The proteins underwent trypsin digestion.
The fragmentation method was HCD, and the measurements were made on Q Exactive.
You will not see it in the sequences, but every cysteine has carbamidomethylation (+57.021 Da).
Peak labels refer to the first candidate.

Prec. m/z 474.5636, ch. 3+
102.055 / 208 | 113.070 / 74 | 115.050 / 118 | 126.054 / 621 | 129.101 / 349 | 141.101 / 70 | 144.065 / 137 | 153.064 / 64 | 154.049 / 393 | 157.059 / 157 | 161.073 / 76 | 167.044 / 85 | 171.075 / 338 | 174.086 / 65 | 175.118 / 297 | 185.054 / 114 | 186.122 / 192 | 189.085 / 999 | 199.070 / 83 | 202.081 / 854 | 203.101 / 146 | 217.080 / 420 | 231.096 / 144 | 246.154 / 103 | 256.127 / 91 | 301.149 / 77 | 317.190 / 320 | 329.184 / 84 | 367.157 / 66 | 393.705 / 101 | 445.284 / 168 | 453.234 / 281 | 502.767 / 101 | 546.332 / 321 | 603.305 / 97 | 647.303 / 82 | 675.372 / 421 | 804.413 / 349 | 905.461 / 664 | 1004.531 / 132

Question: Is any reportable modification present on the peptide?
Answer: Modifications to report: none.

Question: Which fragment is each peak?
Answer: {"175.12": "y1 +R", "246.15": "y2 +A", "317.19": "y3 +A", "445.28": "y4 +K", "546.33": "y5 +T", "675.37": "y6 +E", "804.41": "y7 +E", "905.46": "y8 +T", "453.23": "y8(2+)", "1004.53": "y9 +V", "502.77": "y9(2+)", "603.31": "y11(2+) +SN", "217.08": "b2 +SE", "329.18": "y6-H2O(2+)", "393.71": "y7-H2O(2+)", "199.07": "b2-H2O", "189.09": "a2", "174.09": "internal SN-CO", "202.08": "internal SN", "203.10": "internal TE-CO", "231.10": "internal TE", "301.15": "internal SNV", "102.06": "imm(E)"}

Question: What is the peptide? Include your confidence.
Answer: SESNVTEETKAAR
Probability correct: 0.99